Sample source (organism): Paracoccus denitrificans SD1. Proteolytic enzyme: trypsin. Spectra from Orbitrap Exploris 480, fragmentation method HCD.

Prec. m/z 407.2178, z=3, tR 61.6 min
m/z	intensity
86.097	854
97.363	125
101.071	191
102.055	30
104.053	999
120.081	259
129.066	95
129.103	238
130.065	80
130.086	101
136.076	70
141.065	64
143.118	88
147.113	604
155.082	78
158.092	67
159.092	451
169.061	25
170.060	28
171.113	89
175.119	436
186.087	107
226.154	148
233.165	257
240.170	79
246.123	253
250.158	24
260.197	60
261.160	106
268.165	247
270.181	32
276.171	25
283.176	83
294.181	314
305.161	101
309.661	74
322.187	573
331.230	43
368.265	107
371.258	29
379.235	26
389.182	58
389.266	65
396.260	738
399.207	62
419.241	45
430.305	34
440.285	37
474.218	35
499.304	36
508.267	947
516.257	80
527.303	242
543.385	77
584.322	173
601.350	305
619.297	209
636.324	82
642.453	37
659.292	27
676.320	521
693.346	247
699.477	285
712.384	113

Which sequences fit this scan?
KPGIMGQWFR [99%]

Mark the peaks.
- imm. L/I, 86.097
- imm. Q, 101.071
- imm. M, 104.053
- imm. F, 120.081
- int GI-CO, 143.118
- int PG, 155.082
- y1-NH3, 158.092
- imm. W, 159.092
- int GI, 171.113
- y1, 175.119
- int GQ, 186.087
- b2, 226.154
- y3-NH3(2+), 246.123
- int PGI, 268.165
- b3, 283.176
- y2-NH3, 305.161
- y2, 322.187
- a4, 368.265
- b4-NH3, 379.235
- b4, 396.260
- int PGIM, 399.207
- a5, 499.304
- y3, 508.267
- b5, 527.303
- b6, 584.322
- y4-NH3, 619.297
- y4, 636.324
- y5-NH3, 676.320
- y5, 693.346
- b7, 712.384